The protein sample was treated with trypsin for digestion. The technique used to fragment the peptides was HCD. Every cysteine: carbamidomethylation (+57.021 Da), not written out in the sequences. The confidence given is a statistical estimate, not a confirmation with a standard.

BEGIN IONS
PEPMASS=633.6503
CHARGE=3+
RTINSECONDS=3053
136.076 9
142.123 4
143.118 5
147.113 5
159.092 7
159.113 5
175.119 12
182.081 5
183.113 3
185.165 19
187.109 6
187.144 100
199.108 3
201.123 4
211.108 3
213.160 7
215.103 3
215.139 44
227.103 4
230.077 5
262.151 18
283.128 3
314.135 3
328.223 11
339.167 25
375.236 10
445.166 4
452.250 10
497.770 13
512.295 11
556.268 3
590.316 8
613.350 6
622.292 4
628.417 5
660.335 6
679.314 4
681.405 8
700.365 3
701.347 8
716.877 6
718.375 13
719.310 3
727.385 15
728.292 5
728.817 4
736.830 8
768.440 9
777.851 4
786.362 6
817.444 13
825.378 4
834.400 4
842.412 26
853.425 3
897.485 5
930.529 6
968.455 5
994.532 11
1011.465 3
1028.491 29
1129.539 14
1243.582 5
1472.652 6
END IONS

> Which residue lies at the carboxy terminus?
R = arginine.

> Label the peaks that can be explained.
175.119 = y1 | 262.151 = y2 | 375.236 = y3 | 512.295 = y4 | 727.385 = y6 | 842.412 = y7 | 1028.491 = y8 | 1129.539 = y9 | 1243.582 = y10 | 622.292 = y10(2+) | 679.314 = y11(2+) | 1472.652 = y12 | 736.830 = y12(2+) | 786.362 = y13(2+) | 215.139 = b2 | 328.223 = b3 | 825.378 = y7-17 | 1011.465 = y8-17 | 556.268 = y9-18(2+) | 777.851 = y13-17(2+) | 834.400 = y14-17(2+) | 187.144 = a2 | 183.113 = int. IS-18 | 185.165 = int. LV-28 | 187.109 = int. VD-28 | 201.123 = int. IS | 213.160 = int. LV | 215.103 = int. VD | 230.077 = int. DN | 445.166 = int. DNNT | 159.092 = imm(W)

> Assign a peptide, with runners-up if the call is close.
TILVDNNTWN[+0.9840]NTHISR - fairly confident

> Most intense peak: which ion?
The m/z 187.144 peak is a2, meaning the first 2 residues (TI), charge 1+, minus CO.

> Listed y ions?
y1, y2, y3, y4, y6, y7, y8, y9, y10, y11, y12 and y13.

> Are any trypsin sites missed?
No missed sites.

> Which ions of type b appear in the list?
b2 and b3.